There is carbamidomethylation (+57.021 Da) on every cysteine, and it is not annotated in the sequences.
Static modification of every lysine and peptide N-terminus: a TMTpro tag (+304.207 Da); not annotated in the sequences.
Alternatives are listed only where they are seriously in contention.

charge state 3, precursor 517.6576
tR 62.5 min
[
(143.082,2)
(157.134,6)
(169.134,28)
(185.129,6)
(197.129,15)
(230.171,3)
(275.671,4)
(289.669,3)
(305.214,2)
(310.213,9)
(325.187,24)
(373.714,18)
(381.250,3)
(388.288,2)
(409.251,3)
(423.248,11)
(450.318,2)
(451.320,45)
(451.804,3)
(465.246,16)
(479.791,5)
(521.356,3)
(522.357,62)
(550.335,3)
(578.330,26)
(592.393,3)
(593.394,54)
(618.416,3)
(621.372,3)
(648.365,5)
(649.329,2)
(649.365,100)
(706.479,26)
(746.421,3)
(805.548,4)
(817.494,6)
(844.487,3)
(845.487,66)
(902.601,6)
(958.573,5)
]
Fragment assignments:
int AA	143.082
int IA-CO	157.134
int PV-CO	169.134
int IA	185.129
int PV	197.129
cleaved tag	305.214
int PVL	310.213
int IAPV	381.250
y1+	451.320
y6++	451.804
b1+	465.246
y2+	522.357
a2+	550.335
b2+	578.330
y3+	593.394
a3+	621.372
b3+	649.365
y4+	706.479
b4+	746.421
y5+	805.548
a5+	817.494
b5+	845.487
y6+	902.601
b6+	958.573
Assignment: CIAPVLAAK
P(correct): 0.99
Modifications: only the fixed ones
Theoretical neutral mass: 1549.9511 Da
Mass error: -0.1 ppm
Measured neutral mass: 1549.951 Da

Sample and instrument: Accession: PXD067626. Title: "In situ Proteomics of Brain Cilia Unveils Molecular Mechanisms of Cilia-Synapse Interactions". Origin (species): Mus musculus. Sample conditions: extract: streptavidin-enriched biotinylated proteins; fraction: fraction 10. Digestion protease: trypsin. Fragmentation was carried out by HCD.